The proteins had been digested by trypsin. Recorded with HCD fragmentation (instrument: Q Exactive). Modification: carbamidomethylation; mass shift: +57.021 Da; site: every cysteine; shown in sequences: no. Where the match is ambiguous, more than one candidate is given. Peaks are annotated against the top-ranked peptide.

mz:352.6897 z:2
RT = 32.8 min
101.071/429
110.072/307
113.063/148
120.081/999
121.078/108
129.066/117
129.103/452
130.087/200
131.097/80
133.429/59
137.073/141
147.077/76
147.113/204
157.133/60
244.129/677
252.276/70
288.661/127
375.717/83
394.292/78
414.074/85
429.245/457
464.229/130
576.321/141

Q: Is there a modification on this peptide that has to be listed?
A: Modifications to report: none.

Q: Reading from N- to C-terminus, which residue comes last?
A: Glutamine (Q).

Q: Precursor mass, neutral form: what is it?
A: Result 703.365 Da; calc: (m/z − 1.00728) × 2.

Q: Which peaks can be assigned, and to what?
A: 147.077 y1 | 244.129 y2 | 429.245 y4 | 576.321 y5 | 288.661 y5^2+ | 129.066 b2 | 101.071 a2 | 120.081 imm(F)

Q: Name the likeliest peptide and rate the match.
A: GAFGKPQ
Reliability: 95%
Other possibilities: none close

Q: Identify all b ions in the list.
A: b2.

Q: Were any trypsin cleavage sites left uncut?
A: Missed sites: 0.

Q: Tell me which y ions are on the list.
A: y1, y2, y4 and y5.